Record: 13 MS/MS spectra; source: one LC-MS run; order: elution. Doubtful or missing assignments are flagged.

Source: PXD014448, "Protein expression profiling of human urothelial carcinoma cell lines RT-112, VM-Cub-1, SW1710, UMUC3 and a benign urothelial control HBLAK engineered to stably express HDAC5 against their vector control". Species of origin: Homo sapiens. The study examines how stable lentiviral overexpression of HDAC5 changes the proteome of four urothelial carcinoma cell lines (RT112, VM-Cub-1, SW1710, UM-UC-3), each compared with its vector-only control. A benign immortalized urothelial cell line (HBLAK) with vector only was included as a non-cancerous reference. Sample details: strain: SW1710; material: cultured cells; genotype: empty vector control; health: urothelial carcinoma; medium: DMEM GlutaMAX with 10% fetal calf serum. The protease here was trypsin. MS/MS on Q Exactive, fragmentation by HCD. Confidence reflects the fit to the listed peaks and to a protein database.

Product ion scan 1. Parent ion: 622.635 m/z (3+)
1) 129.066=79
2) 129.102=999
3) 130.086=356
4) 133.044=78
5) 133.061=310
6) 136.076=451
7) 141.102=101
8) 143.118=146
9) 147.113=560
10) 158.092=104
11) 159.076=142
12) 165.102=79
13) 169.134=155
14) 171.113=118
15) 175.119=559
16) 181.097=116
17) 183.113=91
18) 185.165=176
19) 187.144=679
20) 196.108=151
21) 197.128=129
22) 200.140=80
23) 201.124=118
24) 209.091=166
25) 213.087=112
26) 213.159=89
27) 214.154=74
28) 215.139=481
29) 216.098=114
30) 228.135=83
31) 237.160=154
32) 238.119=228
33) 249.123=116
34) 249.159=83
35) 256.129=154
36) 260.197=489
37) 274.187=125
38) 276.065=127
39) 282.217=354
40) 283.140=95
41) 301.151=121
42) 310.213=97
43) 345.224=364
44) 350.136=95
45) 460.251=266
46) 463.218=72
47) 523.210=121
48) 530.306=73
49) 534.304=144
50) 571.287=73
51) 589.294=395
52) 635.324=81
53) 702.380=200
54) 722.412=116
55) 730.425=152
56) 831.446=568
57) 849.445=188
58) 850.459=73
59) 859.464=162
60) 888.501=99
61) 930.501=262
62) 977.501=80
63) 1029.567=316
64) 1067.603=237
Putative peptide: (+57.02)-DKFNEC(+57.02)GHVLYADIK
Confidence: 0.30
Runners-up: DK(+57.02)FNEC(+57.02)GHVLYADIK (0.05); other (0.65)
Measured neutral mass: 1864.883 Da
Fragment assignments for the first candidate: 129.10 = y1-H2O+; 130.09 = y1-NH3+; 133.04 = immonium C(cam); 136.08 = immonium Y; 147.11 = y1+; 216.10 = b3-NH3++; 260.20 = y2+; 283.14 = b2-H2O+; 301.15 = b2+; 523.21 = b8++; 722.41 = y6+

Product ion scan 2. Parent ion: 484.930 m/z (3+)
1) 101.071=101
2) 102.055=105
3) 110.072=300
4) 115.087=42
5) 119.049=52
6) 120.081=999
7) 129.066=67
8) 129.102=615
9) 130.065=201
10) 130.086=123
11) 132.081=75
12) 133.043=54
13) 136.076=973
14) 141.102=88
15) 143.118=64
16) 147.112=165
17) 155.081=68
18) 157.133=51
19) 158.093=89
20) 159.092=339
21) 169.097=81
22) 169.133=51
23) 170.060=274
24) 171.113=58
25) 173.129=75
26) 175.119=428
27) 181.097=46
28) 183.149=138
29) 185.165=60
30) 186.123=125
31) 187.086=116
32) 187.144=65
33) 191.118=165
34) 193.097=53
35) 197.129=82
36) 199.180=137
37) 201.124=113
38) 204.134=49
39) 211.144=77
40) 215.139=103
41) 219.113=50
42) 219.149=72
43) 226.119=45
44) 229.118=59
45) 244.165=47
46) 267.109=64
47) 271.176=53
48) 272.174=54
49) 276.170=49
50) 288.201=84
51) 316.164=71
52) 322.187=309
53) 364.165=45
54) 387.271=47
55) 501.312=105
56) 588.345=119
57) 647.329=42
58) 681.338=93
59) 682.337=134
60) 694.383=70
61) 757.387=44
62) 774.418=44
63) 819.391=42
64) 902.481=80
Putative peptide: (+57.02)-AFFKGAWSNVLR
Confidence: 0.55
Runners-up: AFFK(+57.02)GAWSNVLR (0.10); other (0.35)
Measured neutral mass: 1451.768 Da
Fragment assignments for the first candidate: 101.07 = a1+; 120.08 = immonium F; 129.07 = b1+; 158.09 = y1-NH3+; 159.09 = immonium W; 175.12 = y1+; 271.18 = y2-NH3+; 288.20 = y2+; 387.27 = y3+; 501.31 = y4+; 588.35 = y5+; 757.39 = y6-NH3+; 774.42 = y6+; 902.48 = y8+

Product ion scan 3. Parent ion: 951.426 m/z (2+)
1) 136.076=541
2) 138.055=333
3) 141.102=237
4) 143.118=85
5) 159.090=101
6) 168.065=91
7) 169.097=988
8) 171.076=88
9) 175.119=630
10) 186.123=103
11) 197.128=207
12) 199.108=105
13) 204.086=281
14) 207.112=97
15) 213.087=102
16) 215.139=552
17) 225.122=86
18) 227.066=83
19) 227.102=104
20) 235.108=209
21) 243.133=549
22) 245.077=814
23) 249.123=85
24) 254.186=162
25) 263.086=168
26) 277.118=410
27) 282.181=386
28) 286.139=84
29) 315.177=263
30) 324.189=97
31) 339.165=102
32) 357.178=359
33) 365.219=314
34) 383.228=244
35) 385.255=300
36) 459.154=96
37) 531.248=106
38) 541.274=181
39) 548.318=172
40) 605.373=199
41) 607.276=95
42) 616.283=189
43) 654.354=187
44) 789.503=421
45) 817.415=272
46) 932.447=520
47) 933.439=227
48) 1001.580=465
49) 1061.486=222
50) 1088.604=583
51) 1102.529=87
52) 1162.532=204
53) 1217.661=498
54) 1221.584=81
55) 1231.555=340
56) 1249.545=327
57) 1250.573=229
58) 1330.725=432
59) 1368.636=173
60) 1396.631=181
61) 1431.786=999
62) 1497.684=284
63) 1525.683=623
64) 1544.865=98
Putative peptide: SARPELYDETSFELED as its M+1 isotope
Confidence: 0.99
Chemical formula: C82H121N19O33 | Measured neutral mass: 1900.837 Da (M+1 peak) | Residues whose order the peaks leave open: S1-R3, P4-E5, S11-F12, E15-D16
Fragment assignments: 136.08 = immonium Y; 245.08 = y2-H2O+; 263.09 = y2+; 315.18 = b3+; 531.25 = b9++; 541.27 = b5+; 616.28 = b11-H2O++; 654.35 = b6+; 817.42 = b7+; 932.45 = b8+; 1061.49 = b9+; 1162.53 = b10+; 1231.56 = b11-H2O+; 1368.64 = a12+; 1396.63 = b12+; 1497.68 = a13+; 1525.68 = b13+

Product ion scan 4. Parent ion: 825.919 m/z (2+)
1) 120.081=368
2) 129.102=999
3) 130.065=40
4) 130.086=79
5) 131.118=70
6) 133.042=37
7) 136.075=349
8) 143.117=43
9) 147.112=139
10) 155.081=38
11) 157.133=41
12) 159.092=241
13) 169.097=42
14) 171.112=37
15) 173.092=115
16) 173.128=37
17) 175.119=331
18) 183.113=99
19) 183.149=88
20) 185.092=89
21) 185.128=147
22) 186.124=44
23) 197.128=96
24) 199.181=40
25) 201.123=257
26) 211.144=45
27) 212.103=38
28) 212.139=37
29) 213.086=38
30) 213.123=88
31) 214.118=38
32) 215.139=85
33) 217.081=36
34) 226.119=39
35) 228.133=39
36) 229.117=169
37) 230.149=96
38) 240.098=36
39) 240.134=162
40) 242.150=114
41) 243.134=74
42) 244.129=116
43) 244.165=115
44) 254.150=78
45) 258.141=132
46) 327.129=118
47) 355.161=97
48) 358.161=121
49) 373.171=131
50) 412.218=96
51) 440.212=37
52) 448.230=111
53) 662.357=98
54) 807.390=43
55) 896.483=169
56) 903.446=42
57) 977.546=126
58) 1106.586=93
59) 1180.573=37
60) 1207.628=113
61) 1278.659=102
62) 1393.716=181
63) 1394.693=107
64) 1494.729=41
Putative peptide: (+57.02)-VTDATETTITISWR
Confidence: 0.90
Chemical formula: C71H115N19O26 | Measured neutral mass: 1649.823 Da | Residues whose order the peaks leave open: T7-I9, T10-I11, S12-W13
Fragment assignments: 129.10 = a1+; 155.08 = int(AT-H2O); 159.09 = immonium W; 173.09 = int(AT); 173.13 = int(IS-CO); 175.12 = y1+; 183.11 = int(IS-H2O); 197.13 = int(TI-H2O); 201.12 = int(IS); 215.14 = int(TI); 217.08 = int(TD); 230.15 = a2+; 240.13 = b2-H2O+; 258.14 = b2+; 355.16 = b3-H2O+; 373.17 = b3+; 448.23 = y3+; 662.36 = y5+; 977.55 = y8+; 1106.59 = y9+; 1207.63 = y10+; 1278.66 = y11+; 1393.72 = y12+; 1494.73 = y13+

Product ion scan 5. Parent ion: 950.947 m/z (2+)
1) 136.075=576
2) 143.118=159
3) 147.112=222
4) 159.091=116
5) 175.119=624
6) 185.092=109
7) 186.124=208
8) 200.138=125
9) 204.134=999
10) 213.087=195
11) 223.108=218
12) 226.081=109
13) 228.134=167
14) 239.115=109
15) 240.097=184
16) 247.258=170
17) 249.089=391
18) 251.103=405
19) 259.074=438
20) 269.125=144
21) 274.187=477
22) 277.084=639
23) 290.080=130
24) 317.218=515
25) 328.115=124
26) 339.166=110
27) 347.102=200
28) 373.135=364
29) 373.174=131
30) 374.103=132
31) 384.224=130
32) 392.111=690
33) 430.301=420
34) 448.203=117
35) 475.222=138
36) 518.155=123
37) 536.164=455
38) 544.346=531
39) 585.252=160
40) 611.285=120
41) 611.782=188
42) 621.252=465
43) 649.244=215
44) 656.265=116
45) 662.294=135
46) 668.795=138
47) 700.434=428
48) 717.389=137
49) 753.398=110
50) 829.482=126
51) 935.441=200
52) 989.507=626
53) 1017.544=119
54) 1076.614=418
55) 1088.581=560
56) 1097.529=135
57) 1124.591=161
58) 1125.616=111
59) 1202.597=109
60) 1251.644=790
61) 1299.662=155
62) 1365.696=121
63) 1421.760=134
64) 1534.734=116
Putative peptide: M(+15.99)EDSGIYVC(+57.02)EGVNLIGK as its M+1 isotope
Confidence: 0.99
Chemical formula: C80H130N20O29S2 | Measured neutral mass: 1899.879 Da (M+1 peak) | Residues whose order the peaks leave open: M1-E2, G11-V12
Fragment assignments: 136.08 = immonium Y; 147.11 = y1+; 186.12 = y2-H2O+; 200.14 = int(NL-CO); 204.13 = y2+; 213.09 = b2-CH4SO+; 228.13 = int(NL); 249.09 = a2+; 259.07 = b2-H2O+; 277.08 = b2+; 290.08 = int(C(+57.02)E); 317.22 = y3+; 328.12 = b3-CH4SO+; 347.10 = int(C(+57.02)EG); 373.17 = int(DSGI); 374.10 = b3-H2O+; 384.22 = int(GVNL); 392.11 = b3+; 430.30 = y4+; 518.16 = b5-H2O+; 536.16 = b5+; 544.35 = y5+; 585.25 = b6-CH4SO+; 621.25 = a6+; 649.24 = b6+; 700.43 = y7+; 829.48 = y8+; 989.51 = y9+; 1088.58 = y10+; 1251.64 = y11+; 1421.76 = y13+

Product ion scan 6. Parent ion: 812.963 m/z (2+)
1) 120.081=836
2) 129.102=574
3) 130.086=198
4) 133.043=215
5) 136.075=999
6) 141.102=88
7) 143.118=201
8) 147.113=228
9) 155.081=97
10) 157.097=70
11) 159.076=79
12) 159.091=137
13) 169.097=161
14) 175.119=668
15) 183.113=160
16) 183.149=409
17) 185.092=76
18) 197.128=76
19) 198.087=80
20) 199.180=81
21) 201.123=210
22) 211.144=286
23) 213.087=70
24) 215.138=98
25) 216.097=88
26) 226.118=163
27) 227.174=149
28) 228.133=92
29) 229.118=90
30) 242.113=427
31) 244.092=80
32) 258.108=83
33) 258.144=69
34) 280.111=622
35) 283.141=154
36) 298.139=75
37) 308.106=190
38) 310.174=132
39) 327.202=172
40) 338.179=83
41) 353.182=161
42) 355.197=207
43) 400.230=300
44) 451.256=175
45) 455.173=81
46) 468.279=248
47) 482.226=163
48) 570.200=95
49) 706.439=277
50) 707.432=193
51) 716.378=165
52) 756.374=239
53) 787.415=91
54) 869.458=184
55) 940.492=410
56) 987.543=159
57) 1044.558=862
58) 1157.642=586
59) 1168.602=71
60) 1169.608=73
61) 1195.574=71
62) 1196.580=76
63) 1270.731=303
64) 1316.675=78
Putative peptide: (+57.02)-SPILLGSLAHQIYR
Confidence: 0.45
Runners-up: other (0.55)
Measured neutral mass: 1623.911 Da
Fragment assignments: 136.08 = immonium Y; 175.12 = y1+; 242.11 = b2+; 258.14 = int(LGS); 327.20 = a3+; 338.18 = y2+; 355.20 = b3+; 468.28 = b4+; 716.38 = y5+; 787.42 = y6+; 987.54 = y8+; 1044.56 = y9+; 1157.64 = y10+; 1270.73 = y11+

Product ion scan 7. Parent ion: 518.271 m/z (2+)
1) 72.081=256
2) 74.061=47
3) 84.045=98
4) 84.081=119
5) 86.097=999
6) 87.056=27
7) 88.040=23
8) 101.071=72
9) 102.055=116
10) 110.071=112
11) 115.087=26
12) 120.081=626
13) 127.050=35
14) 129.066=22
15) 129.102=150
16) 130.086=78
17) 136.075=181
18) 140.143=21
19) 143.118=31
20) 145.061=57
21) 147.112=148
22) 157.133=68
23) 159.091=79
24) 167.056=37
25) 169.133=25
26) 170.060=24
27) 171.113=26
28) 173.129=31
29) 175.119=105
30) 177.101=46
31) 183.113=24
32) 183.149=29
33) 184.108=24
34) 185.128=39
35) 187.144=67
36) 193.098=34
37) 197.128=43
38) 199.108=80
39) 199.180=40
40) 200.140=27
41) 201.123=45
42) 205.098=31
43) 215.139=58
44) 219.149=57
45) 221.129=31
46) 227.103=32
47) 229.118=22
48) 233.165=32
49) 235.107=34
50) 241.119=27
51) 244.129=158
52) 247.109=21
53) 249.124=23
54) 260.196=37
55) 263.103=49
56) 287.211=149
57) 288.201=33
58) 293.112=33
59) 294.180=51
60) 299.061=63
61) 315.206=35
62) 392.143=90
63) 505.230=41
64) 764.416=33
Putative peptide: (+57.02)-DVDFELIK
Confidence: 0.25
Runners-up: other (0.75)
Measured neutral mass: 1034.527 Da
Fragment assignments: 72.08 = immonium V; 84.05 = immonium E-H2O; 84.08 = immonium K-NH3; 86.10 = immonium L/I; 88.04 = immonium D; 102.06 = immonium E; 120.08 = immonium F; 129.10 = y1-H2O+; 130.09 = y1-NH3+; 145.06 = a1+; 147.11 = y1+; 235.11 = int(DF-CO); 244.13 = a2+; 260.20 = y2+; 263.10 = int(DF); 392.14 = int(DFE); 505.23 = int(DFEL); 764.42 = y6+

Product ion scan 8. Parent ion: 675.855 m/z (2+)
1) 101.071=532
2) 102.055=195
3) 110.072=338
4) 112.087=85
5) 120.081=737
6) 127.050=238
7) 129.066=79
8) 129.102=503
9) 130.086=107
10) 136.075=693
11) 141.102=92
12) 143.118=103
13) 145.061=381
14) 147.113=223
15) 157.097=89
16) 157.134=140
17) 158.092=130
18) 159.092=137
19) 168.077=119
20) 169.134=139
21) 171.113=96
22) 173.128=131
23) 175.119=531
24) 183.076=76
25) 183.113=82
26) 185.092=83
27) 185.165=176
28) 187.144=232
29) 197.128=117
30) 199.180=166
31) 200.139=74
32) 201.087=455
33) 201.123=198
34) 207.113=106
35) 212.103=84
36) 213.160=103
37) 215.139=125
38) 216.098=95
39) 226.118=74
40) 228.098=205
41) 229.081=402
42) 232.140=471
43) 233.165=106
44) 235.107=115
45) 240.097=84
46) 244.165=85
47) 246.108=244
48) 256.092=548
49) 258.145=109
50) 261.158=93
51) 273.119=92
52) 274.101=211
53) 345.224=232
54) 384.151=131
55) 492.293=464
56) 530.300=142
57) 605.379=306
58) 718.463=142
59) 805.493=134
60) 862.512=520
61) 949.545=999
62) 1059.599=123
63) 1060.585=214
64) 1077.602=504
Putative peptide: (+57.02)-DTQSGSLLFIGR
Confidence: 0.70
Runners-up: other (0.30)
Measured neutral mass: 1349.695 Da
Fragment assignments: 101.07 = immonium Q; 112.09 = immonium R-NH3; 120.08 = immonium F; 143.12 = int(IG-CO); 145.06 = a1+; 158.09 = y1-NH3+; 171.11 = int(IG); 173.13 = int(SL-CO); 175.12 = y1+; 183.11 = int(SL-H2O); 201.12 = int(SL); 216.10 = int(QS); 232.14 = y2+; 233.17 = int(LF-CO); 246.11 = a2+; 256.09 = b2-H2O+; 258.15 = int(GSL); 261.16 = int(LF); 273.12 = int(QSG); 274.10 = b2+; 345.22 = y3+; 384.15 = b3-H2O+; 492.29 = y4+; 530.30 = y10-H2O++; 605.38 = y5+; 718.46 = y6+; 805.49 = y7+; 862.51 = y8+; 949.55 = y9+; 1059.60 = y10-H2O+; 1060.59 = y10-NH3+; 1077.60 = y10+

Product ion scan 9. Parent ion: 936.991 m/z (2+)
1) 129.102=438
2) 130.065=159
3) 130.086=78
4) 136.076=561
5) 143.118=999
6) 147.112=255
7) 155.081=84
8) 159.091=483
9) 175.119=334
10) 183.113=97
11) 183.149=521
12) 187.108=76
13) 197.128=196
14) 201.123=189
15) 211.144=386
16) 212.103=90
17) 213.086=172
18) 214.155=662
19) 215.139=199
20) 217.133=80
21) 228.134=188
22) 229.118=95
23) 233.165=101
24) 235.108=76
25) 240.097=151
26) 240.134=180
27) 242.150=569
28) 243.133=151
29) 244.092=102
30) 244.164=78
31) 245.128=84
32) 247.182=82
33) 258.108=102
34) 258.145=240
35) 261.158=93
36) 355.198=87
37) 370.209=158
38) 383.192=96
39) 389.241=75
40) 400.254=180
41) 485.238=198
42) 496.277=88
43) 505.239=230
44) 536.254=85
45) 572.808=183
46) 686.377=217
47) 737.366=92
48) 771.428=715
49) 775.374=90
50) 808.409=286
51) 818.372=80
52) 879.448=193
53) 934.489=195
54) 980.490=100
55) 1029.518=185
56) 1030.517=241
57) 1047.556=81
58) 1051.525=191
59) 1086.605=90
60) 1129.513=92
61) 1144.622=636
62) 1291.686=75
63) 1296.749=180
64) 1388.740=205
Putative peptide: (+57.02)-LAQDPFPLYPGEVLEK
Confidence: 0.70
Runners-up: other (0.30)
Measured neutral mass: 1871.967 Da
Fragment assignments: 129.10 = y1-H2O+; 130.09 = y1-NH3+; 136.08 = immonium Y; 143.12 = a1+; 147.11 = y1+; 155.08 = int(PG); 183.15 = int(PL-CO); 201.12 = int(EV-CO); 211.14 = int(PL); 213.09 = int(DP); 214.16 = a2+; 215.14 = int(LE-CO); 217.13 = int(PF-CO); 229.12 = int(EV); 242.15 = b2+; 243.13 = int(LE); 244.09 = int(QD); 245.13 = int(PF); 258.15 = y2-H2O+; 370.21 = b3+; 383.19 = int(PGEV); 389.24 = y3+; 485.24 = b4+; 496.28 = int(PGEVL); 572.81 = y10++; 771.43 = y7+; 808.41 = b7-H2O+; 934.49 = y8+; 1047.56 = y9+; 1144.62 = y10+; 1291.69 = y11+; 1388.74 = y12+

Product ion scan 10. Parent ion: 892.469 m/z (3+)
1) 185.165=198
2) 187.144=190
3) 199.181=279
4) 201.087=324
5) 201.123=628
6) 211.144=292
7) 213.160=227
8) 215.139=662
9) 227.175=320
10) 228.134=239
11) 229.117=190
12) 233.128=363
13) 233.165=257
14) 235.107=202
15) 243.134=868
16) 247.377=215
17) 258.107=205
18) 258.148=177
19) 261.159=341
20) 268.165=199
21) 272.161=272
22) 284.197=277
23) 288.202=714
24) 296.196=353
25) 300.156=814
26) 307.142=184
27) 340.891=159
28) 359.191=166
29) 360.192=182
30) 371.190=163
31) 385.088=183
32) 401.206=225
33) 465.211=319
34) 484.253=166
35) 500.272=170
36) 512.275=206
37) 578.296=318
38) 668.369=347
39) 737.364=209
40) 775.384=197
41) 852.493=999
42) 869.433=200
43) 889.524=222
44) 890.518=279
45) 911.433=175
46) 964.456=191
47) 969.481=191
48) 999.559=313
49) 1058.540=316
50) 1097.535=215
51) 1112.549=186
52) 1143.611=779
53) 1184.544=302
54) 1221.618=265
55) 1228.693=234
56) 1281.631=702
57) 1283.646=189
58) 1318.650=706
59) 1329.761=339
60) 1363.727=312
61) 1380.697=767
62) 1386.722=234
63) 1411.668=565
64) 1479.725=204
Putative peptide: TRPVVDLAFSGITPYGYFLISAC(+57.02)K
Confidence: 0.90
Chemical formula: C125H191N29O34S | Measured neutral mass: 2674.385 Da | Residues whose order the peaks leave open: T1-D6, L7-A8, S10-G11, I12-T13, P14-Y15, G16-L19, S21-A22, C23-K24
Fragment assignments: 272.16 = int(GIT); 296.20 = int(PVV); 300.16 = int(DLA); 307.14 = y2+; 359.19 = int(SGIT); 465.21 = y4+; 578.30 = y5+; 668.37 = b6+; 852.49 = b8+; 999.56 = b9+; 1058.54 = y9+; 1143.61 = b11+; 1318.65 = y11+

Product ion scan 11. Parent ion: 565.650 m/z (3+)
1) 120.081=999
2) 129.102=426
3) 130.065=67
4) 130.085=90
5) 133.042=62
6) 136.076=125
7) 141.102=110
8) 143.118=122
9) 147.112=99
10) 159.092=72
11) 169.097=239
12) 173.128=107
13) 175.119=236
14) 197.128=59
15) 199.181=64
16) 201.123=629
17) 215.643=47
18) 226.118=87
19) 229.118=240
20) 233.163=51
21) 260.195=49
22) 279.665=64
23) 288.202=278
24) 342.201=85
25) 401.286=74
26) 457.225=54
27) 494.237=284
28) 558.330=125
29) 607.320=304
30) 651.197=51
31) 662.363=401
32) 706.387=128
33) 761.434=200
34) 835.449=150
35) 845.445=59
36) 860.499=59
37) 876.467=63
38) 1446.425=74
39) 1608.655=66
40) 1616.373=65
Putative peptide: (+57.02)-LHDAIVEVVTC(+57.02)LLR
Confidence: 0.65
Runners-up: LH(+57.02)DAIVEVVTC(+57.02)LLR (0.05); other (0.30)
Measured neutral mass: 1693.928 Da
Fragment assignments for the first candidate: 133.04 = immonium C(cam); 143.12 = a1+; 175.12 = y1+; 288.20 = y2+; 342.20 = int(IVE); 401.29 = y3+; 494.24 = b4+; 607.32 = b5+; 662.36 = y5+; 706.39 = b6+; 761.43 = y6+; 860.50 = y7+

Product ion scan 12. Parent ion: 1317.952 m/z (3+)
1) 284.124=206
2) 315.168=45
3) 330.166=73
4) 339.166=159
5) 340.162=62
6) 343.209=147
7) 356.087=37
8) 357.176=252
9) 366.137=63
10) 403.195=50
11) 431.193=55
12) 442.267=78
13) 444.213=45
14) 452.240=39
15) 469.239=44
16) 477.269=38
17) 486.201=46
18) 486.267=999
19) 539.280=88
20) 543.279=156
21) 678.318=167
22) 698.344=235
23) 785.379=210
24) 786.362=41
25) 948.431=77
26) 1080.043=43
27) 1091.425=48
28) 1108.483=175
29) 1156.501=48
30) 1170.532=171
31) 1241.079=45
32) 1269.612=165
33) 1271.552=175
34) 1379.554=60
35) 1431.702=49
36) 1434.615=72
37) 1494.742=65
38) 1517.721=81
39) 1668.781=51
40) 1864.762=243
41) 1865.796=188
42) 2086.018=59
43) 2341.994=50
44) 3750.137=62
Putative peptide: EINISFIPHESQVYTLDVPDAFYYC(+57.02)YSPDPGNAK as its M+2 isotope
Confidence: 0.90
Chemical formula: C181H257N41O57S | Measured neutral mass: 3950.834 Da (M+2 peak) | Residues whose order the peaks leave open: E1-N3, I4-V13, Y14-V18, P19-F22, P28-D29, P30-K34
Fragment assignments: 284.12 = int(PDA); 315.17 = y3-NH3+; 330.17 = int(TLD); 339.17 = b3-H2O+; 340.16 = int(PGNA); 357.18 = b3+; 431.19 = int(PDAF); 469.24 = y5-NH3+; 477.27 = int(VYTL); 486.27 = y5+; 539.28 = b5-H2O+; 678.32 = int(PHESQV); 698.34 = y7+; 785.38 = y8+; 948.43 = y9+; 1091.43 = y10-NH3+; 1108.48 = y10+; 1271.55 = y11+; 1434.62 = y12+; 1494.74 = b13+; 1864.76 = y16+; 2086.02 = b18+

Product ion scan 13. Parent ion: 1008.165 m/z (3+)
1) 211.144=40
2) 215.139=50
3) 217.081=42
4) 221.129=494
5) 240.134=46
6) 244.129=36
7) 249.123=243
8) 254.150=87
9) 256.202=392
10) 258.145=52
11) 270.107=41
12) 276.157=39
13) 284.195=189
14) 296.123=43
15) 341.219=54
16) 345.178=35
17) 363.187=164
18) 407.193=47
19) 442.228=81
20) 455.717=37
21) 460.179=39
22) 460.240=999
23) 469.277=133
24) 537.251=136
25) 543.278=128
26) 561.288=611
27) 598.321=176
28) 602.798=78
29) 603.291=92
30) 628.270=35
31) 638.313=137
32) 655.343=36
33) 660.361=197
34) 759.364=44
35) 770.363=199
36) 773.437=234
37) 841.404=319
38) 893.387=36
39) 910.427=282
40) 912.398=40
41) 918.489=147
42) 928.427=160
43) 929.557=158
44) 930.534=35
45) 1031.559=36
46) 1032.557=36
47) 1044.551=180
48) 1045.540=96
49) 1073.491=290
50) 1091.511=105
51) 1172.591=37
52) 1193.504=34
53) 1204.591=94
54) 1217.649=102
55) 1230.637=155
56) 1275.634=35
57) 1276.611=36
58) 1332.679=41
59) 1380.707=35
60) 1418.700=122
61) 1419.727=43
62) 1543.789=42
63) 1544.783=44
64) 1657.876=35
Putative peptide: (+57.02)-ILGQEGDASYLASEISTWDGVIVTPSEK
Confidence: 0.75
Runners-up: other (0.25)
Measured neutral mass: 3021.473 Da
Fragment assignments: 217.08 = int(SE); 256.20 = a2+; 258.15 = y2-H2O+; 276.16 = y2+; 284.20 = b2+; 341.22 = b3+; 345.18 = y3-H2O+; 363.19 = y3+; 442.23 = y4-H2O+; 460.24 = y4+; 469.28 = b4+; 543.28 = y5-H2O+; 561.29 = y5+; 598.32 = b5+; 638.31 = b6-NH3+; 655.34 = b6+; 660.36 = y6+; 770.36 = b7+; 773.44 = y7+; 841.40 = b8+; 910.43 = b9-H2O+; 928.43 = b9+; 1044.55 = y10+; 1073.49 = b10-H2O+; 1091.51 = b10+; 1204.59 = b11+; 1230.64 = y11+; 1275.63 = b12+; 1418.70 = y13+